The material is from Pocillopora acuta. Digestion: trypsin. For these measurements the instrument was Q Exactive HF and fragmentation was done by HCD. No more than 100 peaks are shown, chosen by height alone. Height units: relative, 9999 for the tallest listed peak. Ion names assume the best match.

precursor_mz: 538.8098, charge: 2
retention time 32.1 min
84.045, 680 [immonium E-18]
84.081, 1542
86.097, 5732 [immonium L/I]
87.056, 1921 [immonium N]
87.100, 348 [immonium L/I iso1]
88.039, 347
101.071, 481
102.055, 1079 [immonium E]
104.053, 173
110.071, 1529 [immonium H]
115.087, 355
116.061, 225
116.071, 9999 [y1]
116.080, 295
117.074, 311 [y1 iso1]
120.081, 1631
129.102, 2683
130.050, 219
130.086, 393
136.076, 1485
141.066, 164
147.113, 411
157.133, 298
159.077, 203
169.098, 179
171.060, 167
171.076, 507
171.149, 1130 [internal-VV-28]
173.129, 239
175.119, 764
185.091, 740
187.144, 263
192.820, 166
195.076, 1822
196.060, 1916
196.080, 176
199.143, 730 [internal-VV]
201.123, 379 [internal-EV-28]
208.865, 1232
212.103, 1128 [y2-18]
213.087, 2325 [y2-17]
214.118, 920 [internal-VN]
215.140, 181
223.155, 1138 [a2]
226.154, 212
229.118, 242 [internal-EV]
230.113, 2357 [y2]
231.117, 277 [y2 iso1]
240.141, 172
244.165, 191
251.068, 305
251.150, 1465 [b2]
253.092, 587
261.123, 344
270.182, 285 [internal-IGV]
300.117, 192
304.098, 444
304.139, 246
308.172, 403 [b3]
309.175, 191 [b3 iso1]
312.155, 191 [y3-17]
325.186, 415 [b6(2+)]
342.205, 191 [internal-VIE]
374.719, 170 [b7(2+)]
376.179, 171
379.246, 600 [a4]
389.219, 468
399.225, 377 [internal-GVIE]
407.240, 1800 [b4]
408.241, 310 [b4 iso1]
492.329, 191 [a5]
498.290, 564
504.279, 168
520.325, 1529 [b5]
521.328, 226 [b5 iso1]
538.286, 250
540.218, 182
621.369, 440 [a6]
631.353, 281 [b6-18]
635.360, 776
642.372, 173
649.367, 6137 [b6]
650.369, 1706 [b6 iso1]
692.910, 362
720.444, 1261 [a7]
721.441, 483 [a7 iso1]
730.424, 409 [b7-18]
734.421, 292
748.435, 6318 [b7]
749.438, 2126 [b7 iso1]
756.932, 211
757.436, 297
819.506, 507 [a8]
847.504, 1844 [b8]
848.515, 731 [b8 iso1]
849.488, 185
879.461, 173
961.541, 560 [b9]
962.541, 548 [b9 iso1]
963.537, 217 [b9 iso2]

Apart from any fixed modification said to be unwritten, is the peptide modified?
No, none.

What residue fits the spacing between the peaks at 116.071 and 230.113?
The match is asparagine (N): gap 114.042, residue mass 114.043.

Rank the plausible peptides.
HIGVIEVVNP, 0.99

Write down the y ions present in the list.
y1 and y2.

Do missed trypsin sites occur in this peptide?
No site was missed.